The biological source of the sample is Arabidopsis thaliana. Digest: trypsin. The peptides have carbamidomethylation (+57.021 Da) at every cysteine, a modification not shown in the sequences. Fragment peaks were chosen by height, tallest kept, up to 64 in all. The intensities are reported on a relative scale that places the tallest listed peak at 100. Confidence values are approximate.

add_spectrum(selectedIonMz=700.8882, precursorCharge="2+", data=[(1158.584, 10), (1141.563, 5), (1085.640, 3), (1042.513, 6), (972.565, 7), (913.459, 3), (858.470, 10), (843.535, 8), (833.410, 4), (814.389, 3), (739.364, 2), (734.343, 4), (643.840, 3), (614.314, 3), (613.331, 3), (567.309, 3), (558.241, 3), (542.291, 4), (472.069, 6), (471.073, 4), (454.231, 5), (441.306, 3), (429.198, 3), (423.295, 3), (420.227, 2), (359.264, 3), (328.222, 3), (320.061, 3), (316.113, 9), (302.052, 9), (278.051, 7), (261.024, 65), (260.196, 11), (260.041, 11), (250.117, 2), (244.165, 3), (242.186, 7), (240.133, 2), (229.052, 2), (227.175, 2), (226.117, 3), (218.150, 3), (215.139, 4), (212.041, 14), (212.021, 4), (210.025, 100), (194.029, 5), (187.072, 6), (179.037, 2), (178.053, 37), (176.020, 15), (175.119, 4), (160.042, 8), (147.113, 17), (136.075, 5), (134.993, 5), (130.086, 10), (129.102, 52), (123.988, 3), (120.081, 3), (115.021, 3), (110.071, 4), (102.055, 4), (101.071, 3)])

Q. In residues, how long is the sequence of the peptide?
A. The peptide is 12 residues long.

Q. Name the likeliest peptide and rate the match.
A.
  ADELEKQVEVLK [99%]

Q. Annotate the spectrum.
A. 147.113 y1, 260.196 y2, 359.264 y3, 843.535 y7, 972.565 y8, 1085.640 y9, 187.072 b2, 316.113 b3, 429.198 b4, 558.241 b5, 814.389 b7, 913.459 b8, 1042.513 b9, 1141.563 b10, 129.102 y1-H2O, 130.086 y1-NH3, 242.186 y2-H2O, 101.071 Imm-Q, 102.055 Imm-E

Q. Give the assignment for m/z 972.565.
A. The ion y8 gives the peak at m/z 972.565; it corresponds to the last 8 residues (EKQVEVLK), charge 1+.

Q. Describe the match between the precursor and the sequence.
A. Expected m/z 700.8852; deviation +4.3 ppm.